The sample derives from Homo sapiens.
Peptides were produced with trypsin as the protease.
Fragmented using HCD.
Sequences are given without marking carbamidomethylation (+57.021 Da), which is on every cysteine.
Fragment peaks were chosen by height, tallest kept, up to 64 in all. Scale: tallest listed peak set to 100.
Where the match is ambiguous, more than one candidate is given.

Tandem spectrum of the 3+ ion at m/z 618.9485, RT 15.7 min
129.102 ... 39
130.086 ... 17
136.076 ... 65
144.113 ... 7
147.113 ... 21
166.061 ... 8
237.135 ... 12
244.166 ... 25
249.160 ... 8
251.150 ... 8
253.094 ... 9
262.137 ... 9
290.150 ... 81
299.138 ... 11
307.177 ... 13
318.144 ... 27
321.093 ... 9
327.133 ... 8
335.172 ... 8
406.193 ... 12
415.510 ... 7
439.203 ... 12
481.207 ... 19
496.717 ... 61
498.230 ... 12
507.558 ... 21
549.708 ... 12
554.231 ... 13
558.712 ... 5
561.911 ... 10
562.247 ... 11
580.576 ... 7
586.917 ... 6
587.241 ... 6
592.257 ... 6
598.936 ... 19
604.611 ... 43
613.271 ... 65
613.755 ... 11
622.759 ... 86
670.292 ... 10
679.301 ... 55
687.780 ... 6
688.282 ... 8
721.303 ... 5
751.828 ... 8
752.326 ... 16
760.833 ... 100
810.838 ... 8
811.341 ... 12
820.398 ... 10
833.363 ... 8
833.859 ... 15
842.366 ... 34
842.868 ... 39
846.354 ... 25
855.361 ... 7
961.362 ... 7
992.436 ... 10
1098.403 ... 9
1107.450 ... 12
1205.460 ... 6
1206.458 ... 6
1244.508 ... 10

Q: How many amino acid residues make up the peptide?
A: 15 residues in total.

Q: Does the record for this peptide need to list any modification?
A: Yes, the peptide carries carbamylation on the N-terminus.

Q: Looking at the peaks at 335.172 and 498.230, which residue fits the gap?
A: The difference is 163.058, which corresponds to tyrosine (Y), residue mass 163.063.

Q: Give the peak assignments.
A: 147.113 is y1 +K | 262.137 is y2 +D | 406.193 is y4 +GS | 592.257 is y6 +GE | 721.303 is y7 +E | 439.203 is y8^2 +R | 992.436 is y9 +D | 496.717 is y9^2 | 1107.450 is y10 +D | 554.231 is y10^2 | 1244.508 is y11 +H | 622.759 is y11^2 | 679.301 is y12^2 +L | 760.833 is y13^2 +Y | 507.558 is y13^3 | 842.366 is y14^2 +Y | 561.911 is y14^3 | 335.172 is b2 +(+43.01)-KY | 498.230 is b3 +Y | 129.102 is y1-H2O | 130.086 is y1-NH3 | 613.755 is y11-H2O^2 | 670.292 is y12-H2O^2 | 751.828 is y13-H2O^2 | 752.326 is y13-NH3^2 | 833.363 is y14-H2O^2 | 833.859 is y14-NH3^2 | 318.144 is b2-NH3 | 481.207 is b3-NH3 | 846.354 is b14-NH3^2 | 144.113 is a1 | 307.177 is a2 | 613.271 is precursor-NH3^3 | 251.150 is internal-LH | 253.094 is internal-HD | 299.138 is internal-YY-CO | 327.133 is internal-YY | 136.076 is Y immonium | 562.247 is y14^3 13C | 842.868 is y14^2 13C

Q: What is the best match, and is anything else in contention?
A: {"(+43.01)-KYYLHDDREGEGSDK": "confident, 99%"}